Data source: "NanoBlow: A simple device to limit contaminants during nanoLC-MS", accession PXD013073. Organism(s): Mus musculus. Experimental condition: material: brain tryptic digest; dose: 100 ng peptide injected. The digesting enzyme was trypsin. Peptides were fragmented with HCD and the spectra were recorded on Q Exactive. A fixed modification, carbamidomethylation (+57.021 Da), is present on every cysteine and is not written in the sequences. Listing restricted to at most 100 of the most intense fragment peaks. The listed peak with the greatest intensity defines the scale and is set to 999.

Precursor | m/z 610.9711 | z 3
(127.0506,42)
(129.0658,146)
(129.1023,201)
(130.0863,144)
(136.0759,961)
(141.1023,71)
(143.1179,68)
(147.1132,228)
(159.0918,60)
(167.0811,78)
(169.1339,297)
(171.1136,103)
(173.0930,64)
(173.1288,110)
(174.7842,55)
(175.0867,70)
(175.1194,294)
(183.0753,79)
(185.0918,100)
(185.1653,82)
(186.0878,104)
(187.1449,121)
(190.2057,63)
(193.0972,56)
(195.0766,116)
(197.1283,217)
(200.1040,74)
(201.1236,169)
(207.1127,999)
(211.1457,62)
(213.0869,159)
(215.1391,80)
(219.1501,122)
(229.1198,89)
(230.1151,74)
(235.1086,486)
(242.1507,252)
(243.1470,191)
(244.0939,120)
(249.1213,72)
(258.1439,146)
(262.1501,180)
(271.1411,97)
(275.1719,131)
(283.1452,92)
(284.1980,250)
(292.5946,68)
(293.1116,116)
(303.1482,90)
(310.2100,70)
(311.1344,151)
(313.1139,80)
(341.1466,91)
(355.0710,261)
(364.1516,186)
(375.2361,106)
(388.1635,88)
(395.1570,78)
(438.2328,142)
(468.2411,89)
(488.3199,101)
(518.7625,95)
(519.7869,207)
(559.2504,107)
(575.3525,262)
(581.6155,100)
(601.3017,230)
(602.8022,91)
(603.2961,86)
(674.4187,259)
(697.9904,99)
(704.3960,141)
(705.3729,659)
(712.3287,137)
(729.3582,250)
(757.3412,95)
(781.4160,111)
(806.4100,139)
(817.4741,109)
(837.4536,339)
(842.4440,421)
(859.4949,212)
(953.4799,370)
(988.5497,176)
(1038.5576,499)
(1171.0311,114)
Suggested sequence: AYEAQTEPVLQYYQK (99%)
PTMs: none | Chemical formula: C84H123N19O27 | Calculated mass: 1829.8836 Da | Precursor error: +4.3 ppm | Intensity explained: 36% | Bond coverage: 9 of 14 | Species: Mus musculus | Residues whose order the peaks leave open: A1-Y2, A4-E7, P8-V9
Fragment ions: 147.1132 [y1 +K], 275.1719 [y2 +Q], 438.2328 [y3 +Y], 601.3017 [y4 +Y], 729.3582 [y5 +Q], 842.4440 [y6 +L], 1038.5576 [y8 +PV], 519.7869 [y8²⁺], 235.1086 [b2 +AY], 364.1516 [b3 +E], 129.1023 [y1-H2O], 130.0863 [y1-NH3], 258.1439 [y2-NH3], 712.3287 [y5-NH3], 207.1127 [a2], 136.0759 [immonium Y]